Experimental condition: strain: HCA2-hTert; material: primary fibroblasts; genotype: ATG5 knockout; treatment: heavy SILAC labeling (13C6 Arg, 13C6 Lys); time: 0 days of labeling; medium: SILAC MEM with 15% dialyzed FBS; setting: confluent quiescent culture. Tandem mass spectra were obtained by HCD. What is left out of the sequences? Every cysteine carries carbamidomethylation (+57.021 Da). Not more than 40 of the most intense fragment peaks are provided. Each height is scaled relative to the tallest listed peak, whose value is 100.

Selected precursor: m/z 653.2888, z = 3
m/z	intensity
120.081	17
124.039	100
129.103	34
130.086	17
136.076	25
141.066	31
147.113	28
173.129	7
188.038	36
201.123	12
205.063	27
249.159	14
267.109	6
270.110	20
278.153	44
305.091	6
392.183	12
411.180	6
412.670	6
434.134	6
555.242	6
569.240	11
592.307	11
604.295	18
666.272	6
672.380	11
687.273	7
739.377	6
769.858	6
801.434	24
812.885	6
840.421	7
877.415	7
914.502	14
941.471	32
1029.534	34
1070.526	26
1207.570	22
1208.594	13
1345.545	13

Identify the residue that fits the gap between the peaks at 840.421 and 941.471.
Taking the difference yields 101.050, in agreement with threonine (T), residue mass 101.048.

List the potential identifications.
GM(ox)ESCGIHETTFNSIMK
Probability correct: 0.99

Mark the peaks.
- imm(F), 120.08
- y1-H2O, 129.10
- y1-NH3, 130.09
- b2-CH4SO, 141.07
- y1, 147.11
- b2, 205.06
- b3-CH4SO, 270.11
- y2, 278.15
- internal SCG, 305.09
- internal ESCG, 434.13
- y5, 592.31
- y10 2+, 604.30
- b7-CH4SO, 687.27
- y6, 739.38
- y14 2+, 812.89
- y7, 840.42
- y15 2+, 877.42
- y8, 941.47
- y9, 1070.53
- y10, 1207.57